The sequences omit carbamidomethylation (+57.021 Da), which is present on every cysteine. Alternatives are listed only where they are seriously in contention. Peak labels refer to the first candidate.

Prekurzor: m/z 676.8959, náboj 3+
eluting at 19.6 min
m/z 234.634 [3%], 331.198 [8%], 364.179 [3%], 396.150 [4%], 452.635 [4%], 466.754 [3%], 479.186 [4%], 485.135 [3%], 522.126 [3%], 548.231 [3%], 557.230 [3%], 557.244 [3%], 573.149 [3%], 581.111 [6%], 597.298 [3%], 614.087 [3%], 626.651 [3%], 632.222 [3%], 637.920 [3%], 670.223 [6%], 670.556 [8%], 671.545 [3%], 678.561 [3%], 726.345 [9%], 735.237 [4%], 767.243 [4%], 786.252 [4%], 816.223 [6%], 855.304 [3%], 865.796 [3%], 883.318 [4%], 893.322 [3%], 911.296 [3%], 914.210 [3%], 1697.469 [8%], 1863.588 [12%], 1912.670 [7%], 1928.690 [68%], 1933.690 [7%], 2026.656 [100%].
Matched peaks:
- b13+, 1863.59
- b9-H2O++, 670.22
- b10-NH3++, 735.24
- b13-H3PO4++, 883.32
Assignment: ICCT(ph)EKLY(ph)EEDDM(ox)F
Probability: 60%
Measured neutral mass: 2027.666 Da

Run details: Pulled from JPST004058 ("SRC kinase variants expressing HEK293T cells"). Sampled organism(s): Homo sapiens. The sample: strain: HEK293T; material: cell lysate; extract: TiO2 phosphopeptide enrichment. Digestion enzyme: trypsin.